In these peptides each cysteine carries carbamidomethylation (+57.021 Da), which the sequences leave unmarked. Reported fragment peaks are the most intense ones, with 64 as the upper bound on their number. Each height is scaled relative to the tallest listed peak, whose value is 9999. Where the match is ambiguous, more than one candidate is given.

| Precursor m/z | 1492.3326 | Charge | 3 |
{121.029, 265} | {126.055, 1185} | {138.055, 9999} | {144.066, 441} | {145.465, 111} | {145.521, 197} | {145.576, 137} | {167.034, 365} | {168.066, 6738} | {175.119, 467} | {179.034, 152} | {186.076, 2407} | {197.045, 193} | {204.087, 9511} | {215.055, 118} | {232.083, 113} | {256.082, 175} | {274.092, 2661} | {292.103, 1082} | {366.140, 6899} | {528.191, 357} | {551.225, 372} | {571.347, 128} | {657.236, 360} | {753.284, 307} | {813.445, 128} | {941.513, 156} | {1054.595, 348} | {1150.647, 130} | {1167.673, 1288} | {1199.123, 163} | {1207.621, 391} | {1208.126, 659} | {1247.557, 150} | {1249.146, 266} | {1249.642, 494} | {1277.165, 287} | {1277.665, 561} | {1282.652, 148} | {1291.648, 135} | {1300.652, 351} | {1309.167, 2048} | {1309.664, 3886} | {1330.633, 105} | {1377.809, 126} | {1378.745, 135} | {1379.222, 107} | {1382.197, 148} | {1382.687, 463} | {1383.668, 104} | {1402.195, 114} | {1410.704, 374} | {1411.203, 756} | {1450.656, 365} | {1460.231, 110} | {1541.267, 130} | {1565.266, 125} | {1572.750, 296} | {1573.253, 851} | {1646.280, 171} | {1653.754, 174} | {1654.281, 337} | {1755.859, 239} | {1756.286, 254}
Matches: {"KIESINQQLLPLGN[Glycan:HexNAc4Hex5Fuc1NeuAc1]ISDNM[Oxidation]DR isolated at M+1": "90%"}
Theoretical neutral mass: 4472.9621 Da | Cleavages seen: 10 of 20 | Species: Homo sapiens
Peak labels:
138.055,HexNAc fragment
144.066,HexNAc fragment
145.576,y2(2+)
168.066,HexNAc-2H2O
175.119,y1
186.076,HexNAc-H2O
204.087,HexNAc
274.092,NeuAc-H2O
292.103,NeuAc
366.140,HexHexNAc
528.191,Hex2HexNAc
551.225,y4
571.347,b5
657.236,HexHexNAcNeuAc
753.284,y6
813.445,b7
941.513,b8
1054.595,b9
1150.647,b10-NH3
1167.673,b10
1207.621,Y0(2+)
1208.126,Y0(2+) M+1
1247.557,y11
1309.167,Y1(2+)
1309.664,Y1(2+) M+1
1377.809,b12
1382.197,Y1+Fuc(2+)
1382.687,Y1+Fuc(2+) M+1
1410.704,Y2(2+)
1411.203,Y2(2+) M+1
1572.750,Y4(2+)
1573.253,Y4(2+) M+1
1653.754,Y5(2+)

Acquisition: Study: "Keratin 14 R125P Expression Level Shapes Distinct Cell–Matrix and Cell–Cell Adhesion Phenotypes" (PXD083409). Sample origin: Homo sapiens. The sample: material: integrin adhesion complexes from keratinocytes; time: 72 h culture; extract: DTBP-crosslinked integrin adhesion complex isolation, in-gel trypsin digestion. The protease used was trypsin. The mass spectrometer used for acquisition was Q Exactive HF.